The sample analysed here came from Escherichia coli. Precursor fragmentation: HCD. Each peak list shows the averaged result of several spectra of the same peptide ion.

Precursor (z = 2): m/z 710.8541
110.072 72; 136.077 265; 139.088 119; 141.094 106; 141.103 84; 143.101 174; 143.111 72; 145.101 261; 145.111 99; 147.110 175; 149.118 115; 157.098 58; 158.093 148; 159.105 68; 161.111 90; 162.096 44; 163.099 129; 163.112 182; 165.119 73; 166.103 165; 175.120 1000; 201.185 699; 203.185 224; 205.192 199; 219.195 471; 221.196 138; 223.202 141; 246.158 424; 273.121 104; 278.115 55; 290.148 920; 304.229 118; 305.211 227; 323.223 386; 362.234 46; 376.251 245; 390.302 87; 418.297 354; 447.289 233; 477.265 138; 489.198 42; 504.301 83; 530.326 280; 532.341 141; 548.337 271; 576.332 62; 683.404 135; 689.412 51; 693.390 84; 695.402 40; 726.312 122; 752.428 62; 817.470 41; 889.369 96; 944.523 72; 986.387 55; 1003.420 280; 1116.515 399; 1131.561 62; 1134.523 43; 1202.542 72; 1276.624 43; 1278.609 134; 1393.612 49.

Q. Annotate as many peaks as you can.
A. 175.120 is y1, 290.148 is y2, 726.312 is y6, 889.369 is y7, 1003.420 is y8, 418.297 is b1, 532.341 is b2, 695.402 is b3, 752.428 is b4, 1131.561 is b7, 158.093 is y1-NH3, 273.121 is y2-NH3, 489.198 is y4-NH3, 986.387 is y8-NH3, 390.302 is a1, 136.077 is immonium Y, 305.211 is whole tag

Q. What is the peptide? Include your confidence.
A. {"[+304.2054]-INYGYTDDR": 0.99}

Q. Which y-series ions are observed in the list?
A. y1, y2, y6, y7 and y8.